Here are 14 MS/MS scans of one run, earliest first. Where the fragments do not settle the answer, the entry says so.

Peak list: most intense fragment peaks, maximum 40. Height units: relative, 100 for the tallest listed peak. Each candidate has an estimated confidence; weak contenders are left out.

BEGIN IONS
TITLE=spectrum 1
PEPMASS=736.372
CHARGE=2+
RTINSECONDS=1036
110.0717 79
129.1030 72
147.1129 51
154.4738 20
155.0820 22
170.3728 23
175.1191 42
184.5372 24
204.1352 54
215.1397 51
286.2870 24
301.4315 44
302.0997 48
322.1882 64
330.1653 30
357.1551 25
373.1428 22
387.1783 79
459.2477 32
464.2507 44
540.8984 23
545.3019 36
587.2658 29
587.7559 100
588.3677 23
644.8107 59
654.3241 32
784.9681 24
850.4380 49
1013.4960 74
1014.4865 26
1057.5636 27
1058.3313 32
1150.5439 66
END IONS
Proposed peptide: ALHHYGSIEGPYK (prob. 0.90)
Mods: none
Calculated monoisotopic mass: 1470.7256 Da
Bond coverage: 5 of 12
Order taken from the database: A1-H3, G6-E9, G10-Y12
Peak identities:
147.1129 y1
464.2507 y4
850.4380 y8
1013.4960 y9
322.1882 b3
459.2477 b4
129.1030 y1-18
330.1653 internal-SIE
110.0717 immonium H

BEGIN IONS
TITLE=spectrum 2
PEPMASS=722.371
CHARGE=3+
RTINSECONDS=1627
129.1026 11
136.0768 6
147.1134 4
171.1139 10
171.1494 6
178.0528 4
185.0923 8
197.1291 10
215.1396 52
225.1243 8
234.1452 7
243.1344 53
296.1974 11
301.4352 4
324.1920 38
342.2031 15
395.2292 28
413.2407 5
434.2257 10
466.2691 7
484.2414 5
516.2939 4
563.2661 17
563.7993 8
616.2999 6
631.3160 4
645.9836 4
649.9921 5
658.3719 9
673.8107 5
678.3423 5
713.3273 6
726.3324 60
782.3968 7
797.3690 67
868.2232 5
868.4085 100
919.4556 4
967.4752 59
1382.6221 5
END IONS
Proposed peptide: VVQVDIKPC(cam)SQQPC(cam)QLHK via the M+1 peak (prob. 0.60)
Peak identities:
147.1134 y1
782.3968 y6
563.2661 y9^2+
1382.6221 y11
919.4556 y15^2+
563.7993 b10^2+
129.1026 y1-18
171.1494 a2

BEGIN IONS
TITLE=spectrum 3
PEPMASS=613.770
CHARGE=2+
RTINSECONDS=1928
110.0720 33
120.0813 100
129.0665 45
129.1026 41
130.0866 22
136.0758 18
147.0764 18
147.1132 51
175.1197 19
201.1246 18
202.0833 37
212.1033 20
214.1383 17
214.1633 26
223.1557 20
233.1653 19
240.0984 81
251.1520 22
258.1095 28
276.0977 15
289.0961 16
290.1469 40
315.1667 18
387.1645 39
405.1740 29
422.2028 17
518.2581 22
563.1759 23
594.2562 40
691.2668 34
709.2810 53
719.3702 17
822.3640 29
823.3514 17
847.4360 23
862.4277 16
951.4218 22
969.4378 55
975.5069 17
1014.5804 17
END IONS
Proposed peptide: EQFLDGDGW(diox)K (prob. 0.90)
Mods: dioxidation on W9
Calculated monoisotopic mass: 1225.5251 Da
Bond coverage: 6 of 9
Order taken from the database: E1-Q2, G6-D7, G8-W9
Peak identities:
147.1132 y1
422.2028 y3
594.2562 y5
709.2810 y6
822.3640 y7
969.4378 y8
258.1095 b2
405.1740 b3
518.2581 b4
129.1026 y1-18
130.0866 y1-17
691.2668 y6-18
951.4218 y8-18
240.0984 b2-18
387.1645 b3-18
276.0977 internal-GW(diox)
120.0813 immonium F

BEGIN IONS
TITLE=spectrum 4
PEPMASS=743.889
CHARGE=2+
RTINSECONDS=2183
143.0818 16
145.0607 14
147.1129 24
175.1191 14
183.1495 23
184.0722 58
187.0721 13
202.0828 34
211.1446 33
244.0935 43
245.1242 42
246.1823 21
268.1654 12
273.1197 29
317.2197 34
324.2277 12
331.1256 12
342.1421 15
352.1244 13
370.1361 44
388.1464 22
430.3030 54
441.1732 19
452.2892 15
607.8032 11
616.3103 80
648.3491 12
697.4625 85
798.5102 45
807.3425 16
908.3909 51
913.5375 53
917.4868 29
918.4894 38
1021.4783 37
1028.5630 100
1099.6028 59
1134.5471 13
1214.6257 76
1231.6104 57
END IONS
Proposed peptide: AALPLLTNDDC(cam)KR (prob. 0.99)
Mods: carbamidomethylation on C11
Calculated monoisotopic mass: 1485.7610 Da
Bond coverage: 6 of 12
Order taken from the database: P4-L5, N8-K12
Peak identities:
175.1191 y1
807.3425 y6
908.3909 y7
1021.4783 y8
1231.6104 y10
616.3103 y10^2+
143.0818 b2
324.2277 internal-LPL
331.1256 internal-TND

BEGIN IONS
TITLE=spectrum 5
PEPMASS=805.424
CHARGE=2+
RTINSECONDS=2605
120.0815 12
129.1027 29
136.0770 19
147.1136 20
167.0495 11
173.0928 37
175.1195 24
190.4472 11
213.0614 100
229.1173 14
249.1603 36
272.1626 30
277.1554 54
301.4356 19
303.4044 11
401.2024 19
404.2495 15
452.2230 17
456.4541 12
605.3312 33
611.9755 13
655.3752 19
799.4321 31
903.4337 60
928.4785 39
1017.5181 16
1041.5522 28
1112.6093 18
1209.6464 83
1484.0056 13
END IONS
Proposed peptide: TAVEPALEGSPT(-h2o)AGSLK (prob. 0.80)
Peak identities:
147.1136 y1
404.2495 y4
655.3752 y7
799.4321 y9
928.4785 y10
1041.5522 y11
1112.6093 y12
1209.6464 y13
605.3312 y13^2+
173.0928 b2
272.1626 b3
401.2024 b4
129.1027 y1-18
229.1173 internal-VE

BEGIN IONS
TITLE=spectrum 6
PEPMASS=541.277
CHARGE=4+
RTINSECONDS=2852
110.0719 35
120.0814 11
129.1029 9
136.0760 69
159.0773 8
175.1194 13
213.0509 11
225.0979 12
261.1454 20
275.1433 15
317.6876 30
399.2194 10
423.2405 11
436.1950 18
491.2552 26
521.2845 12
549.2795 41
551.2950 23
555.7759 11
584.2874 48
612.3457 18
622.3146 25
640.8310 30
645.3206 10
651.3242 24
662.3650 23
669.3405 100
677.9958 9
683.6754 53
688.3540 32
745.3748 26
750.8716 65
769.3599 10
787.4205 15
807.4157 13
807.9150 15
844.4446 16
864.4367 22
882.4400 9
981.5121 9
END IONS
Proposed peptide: LPSHNIYGLGEHVH(cam)QTFR (prob. 0.40) or LPSHNIYGLGEH(cam)VHQTFR (prob. 0.35)
Positional isomers that this scan does not fully resolve.
Peak identities, assuming the first:
175.1194 y1
423.2405 y3
551.2950 y4
745.3748 y5
844.4446 y6
981.5121 y7
491.2552 y7^2+
555.7759 y8^2+
584.2874 y9^2+
640.8310 y10^2+
669.3405 y11^2+
750.8716 y12^2+
807.4157 y13^2+
864.4367 y14^2+
622.3146 y15^3+
651.3242 y16^3+
683.6754 y17^3+
549.2795 b5
275.1433 b5^2+
662.3650 b6
521.2845 a5
225.0979 internal-SH
436.1950 internal-PSHN
110.0719 immonium H
120.0814 immonium F
136.0760 immonium Y
807.9150 y13^2+ iso1

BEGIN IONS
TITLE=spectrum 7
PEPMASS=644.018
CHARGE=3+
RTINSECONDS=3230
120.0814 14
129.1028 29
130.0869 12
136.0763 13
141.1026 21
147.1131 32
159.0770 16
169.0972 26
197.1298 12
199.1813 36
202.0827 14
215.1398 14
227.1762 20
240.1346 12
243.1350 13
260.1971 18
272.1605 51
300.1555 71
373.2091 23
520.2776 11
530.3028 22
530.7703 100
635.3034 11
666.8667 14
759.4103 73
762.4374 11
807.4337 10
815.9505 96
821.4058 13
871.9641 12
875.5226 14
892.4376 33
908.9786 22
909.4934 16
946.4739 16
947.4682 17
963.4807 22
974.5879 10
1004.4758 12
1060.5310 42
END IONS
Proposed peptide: IE(cam)IGQSYENRPLNVLK (prob. 0.40)
Peak identities:
147.1131 y1
260.1971 y2
666.8667 y11^2+
759.4103 y13^2+
815.9505 y14^2+
908.9786 y15^2+
300.1555 b2
129.1028 y1-18
130.0869 y1-17
807.4337 y14-17^2+
272.1605 a2
136.0763 immonium Y

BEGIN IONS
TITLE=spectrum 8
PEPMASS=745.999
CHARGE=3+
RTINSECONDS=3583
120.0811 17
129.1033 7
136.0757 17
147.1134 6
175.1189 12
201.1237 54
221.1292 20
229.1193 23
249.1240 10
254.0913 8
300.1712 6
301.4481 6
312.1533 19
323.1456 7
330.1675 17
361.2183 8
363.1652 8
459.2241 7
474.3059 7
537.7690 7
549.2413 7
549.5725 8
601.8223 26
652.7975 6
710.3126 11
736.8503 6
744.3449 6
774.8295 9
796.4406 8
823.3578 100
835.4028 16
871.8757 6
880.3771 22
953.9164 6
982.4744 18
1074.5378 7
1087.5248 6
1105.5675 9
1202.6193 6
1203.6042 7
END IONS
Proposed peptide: DITFNPEDDDYDH(cam)QLSVR (prob. 0.70)
Peak identities:
175.1189 y1
361.2183 y3
474.3059 y4
796.4406 y6
1074.5378 y8
537.7690 y8^2+
652.7975 y10^2+
710.3126 y11^2+
774.8295 y12^2+
823.3578 y13^2+
880.3771 y14^2+
953.9164 y15^2+
229.1193 b2
330.1675 b3
871.8757 y14-17^2+
312.1533 b3-18
459.2241 b4-18
201.1237 a2
221.1292 internal-TF-28
249.1240 internal-TF
323.1456 internal-H(cam)Q
363.1652 internal-TFN
120.0811 immonium F
136.0757 immonium Y

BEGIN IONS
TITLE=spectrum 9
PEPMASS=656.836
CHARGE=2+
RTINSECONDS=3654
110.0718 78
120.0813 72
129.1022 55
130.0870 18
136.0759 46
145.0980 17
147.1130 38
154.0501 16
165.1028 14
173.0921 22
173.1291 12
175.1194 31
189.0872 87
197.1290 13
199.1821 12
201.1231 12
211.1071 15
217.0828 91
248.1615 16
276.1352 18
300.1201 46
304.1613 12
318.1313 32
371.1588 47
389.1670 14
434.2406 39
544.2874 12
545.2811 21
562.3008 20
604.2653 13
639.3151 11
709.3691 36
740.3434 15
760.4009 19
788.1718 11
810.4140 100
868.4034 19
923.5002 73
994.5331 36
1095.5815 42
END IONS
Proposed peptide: SETALTFQWTK via the M+1 peak (prob. 0.99)
Mods: none
Calculated monoisotopic mass: 1310.6507 Da
Bond coverage: 9 of 10
Order taken from the database: S1-E2
Peak identities:
147.1130 y1
248.1615 y2
434.2406 y3
562.3008 y4
709.3691 y5
810.4140 y6
923.5002 y7
994.5331 y8
1095.5815 y9
217.0828 b2
318.1313 b3
389.1670 b4
129.1022 y1-18
130.0870 y1-17
544.2874 y4-18
545.2811 y4-17
300.1201 b3-18
371.1588 b4-18
189.0872 a2
145.0980 internal-TA-28
173.0921 internal-TA
276.1352 internal-FQ
120.0813 immonium F

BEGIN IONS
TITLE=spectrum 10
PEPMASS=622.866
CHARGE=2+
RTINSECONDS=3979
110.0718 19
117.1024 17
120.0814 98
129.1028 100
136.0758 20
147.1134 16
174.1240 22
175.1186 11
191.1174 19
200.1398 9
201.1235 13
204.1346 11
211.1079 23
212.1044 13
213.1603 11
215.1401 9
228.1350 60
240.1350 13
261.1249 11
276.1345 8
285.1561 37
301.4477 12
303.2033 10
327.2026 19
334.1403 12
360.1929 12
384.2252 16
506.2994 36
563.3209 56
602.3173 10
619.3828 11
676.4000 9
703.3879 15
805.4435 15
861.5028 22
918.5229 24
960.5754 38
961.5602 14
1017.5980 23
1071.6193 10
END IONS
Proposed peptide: VQVLE(cam)LPYVK (prob. 0.55)
Peak identities:
147.1134 y1
506.2994 y4
619.3828 y5
805.4435 y6
918.5229 y7
1017.5980 y8
228.1350 b2
327.2026 b3
129.1028 y1-18
211.1079 b2-17
200.1398 a2
360.1929 internal-PYV
136.0758 immonium Y

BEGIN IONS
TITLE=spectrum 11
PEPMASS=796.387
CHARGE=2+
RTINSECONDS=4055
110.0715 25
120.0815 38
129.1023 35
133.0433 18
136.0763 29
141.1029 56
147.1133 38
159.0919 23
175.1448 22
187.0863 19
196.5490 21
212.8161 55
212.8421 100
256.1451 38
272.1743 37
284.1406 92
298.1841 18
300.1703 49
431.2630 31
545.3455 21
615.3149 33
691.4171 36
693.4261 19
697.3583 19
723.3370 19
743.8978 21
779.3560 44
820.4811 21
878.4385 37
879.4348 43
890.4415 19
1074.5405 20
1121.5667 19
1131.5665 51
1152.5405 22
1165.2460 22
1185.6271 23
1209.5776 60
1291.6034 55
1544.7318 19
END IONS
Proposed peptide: IWC(cam)GSSSVVTGYFK via the M+1 peak (prob. 0.90)
Mods: carbamidomethylation on C3
Calculated monoisotopic mass: 1589.7548 Da
Bond coverage: 5 of 13
Order taken from the database: I1-W2, S5-V9, T10-F13
Peak identities:
147.1133 y1
615.3149 y5
1074.5405 y10
1131.5665 y11
1291.6034 y12
300.1703 b2
129.1023 y1-18
697.3583 y6-17
272.1743 a2
120.0815 immonium F
133.0433 immonium C(cam)
136.0763 immonium Y
159.0919 immonium W

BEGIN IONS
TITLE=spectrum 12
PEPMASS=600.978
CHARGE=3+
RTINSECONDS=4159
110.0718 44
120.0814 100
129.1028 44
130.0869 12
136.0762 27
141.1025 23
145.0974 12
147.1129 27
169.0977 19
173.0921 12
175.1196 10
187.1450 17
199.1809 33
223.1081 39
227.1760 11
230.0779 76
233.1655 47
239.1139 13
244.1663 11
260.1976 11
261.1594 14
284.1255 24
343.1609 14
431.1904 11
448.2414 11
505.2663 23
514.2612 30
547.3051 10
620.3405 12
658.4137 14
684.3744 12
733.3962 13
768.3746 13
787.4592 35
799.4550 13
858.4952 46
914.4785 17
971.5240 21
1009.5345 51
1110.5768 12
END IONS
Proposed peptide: LFPADFTPEVHVSVDK (prob. 0.90)
Mods: none
Calculated monoisotopic mass: 1799.9094 Da
Bond coverage: 7 of 15
Order taken from the database: L1-F2, P3-F6, P8-V10, S13-D15
Peak identities:
147.1129 y1
448.2414 y4
547.3051 y5
684.3744 y6
1009.5345 y9
505.2663 y9^2+
1110.5768 y10
514.2612 y14^3+
261.1594 b2
129.1028 y1-18
130.0869 y1-17
233.1655 a2
284.1255 internal-PAD
431.1904 internal-FPAD
110.0718 immonium H
120.0814 immonium F

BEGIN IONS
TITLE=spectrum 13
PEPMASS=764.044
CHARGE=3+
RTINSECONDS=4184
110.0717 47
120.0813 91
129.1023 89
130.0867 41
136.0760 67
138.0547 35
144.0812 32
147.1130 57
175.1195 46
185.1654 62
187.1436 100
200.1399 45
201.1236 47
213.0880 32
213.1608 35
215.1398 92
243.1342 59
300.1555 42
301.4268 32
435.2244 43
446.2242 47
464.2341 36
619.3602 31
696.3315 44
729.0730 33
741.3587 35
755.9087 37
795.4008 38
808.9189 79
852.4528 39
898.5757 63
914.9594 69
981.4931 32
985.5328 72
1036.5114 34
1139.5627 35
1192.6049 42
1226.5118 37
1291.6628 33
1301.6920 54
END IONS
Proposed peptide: IEGC(cam)PDPEVVWYKDDQPIK via the M+2 peak (prob. 0.90)
Mods: carbamidomethylation on C4
Calculated monoisotopic mass: 2287.0831 Da
Bond coverage: 7 of 18
Order taken from the database: I1-E2, P5-D6, P7-V9, W11-I18
Peak identities:
147.1130 y1
1192.6049 y9
1291.6628 y10
808.9189 y13^2+
914.9594 y15^2+
243.1342 b2
300.1555 b3
129.1023 y1-18
130.0867 y1-17
215.1398 a2
136.0760 immonium Y

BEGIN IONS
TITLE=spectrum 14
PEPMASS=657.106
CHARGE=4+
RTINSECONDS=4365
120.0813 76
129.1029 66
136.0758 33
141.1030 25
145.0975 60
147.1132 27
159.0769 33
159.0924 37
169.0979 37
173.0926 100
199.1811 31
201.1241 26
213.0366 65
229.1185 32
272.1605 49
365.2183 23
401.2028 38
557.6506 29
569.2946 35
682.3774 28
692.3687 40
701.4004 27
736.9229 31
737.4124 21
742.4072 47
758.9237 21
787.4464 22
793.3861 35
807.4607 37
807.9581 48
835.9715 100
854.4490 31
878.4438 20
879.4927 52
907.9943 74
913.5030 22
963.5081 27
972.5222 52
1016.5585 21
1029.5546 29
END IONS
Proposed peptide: TAVEPALEGSPTAGSLKDVVEELK(cam)K (prob. 0.20) or TAVEPALEGSPTAGSLKD(cam)VVEELKK (prob. 0.20) or TAVEPALEGSPTAGSLKDVVEE(cam)LKK (prob. 0.15) or TAVEPALEGSPTAGSLKDVVE(cam)ELKK (prob. 0.15)
Positional isomers that this scan does not fully resolve.
Peak identities, assuming the first:
147.1132 y1
1016.5585 y8
701.4004 y12^2+
736.9229 y13^2+
787.4464 y14^2+
835.9715 y15^2+
557.6506 y15^3+
879.4927 y16^2+
907.9943 y17^2+
972.5222 y18^2+
742.4072 y21^3+
173.0926 b2
272.1605 b3
401.2028 b4
569.2946 b6
682.3774 b7
129.1029 y1-18
963.5081 y18-18^2+
145.0975 a2
141.1030 internal-PA-28
169.0979 internal-PA
201.1241 internal-SL
229.1185 internal-VE

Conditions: The sample was taken from Danio rerio. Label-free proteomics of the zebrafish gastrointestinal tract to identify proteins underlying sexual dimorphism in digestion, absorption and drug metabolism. Protease used: trypsin. Fragmentation: HCD; instrument: Q Exactive HF.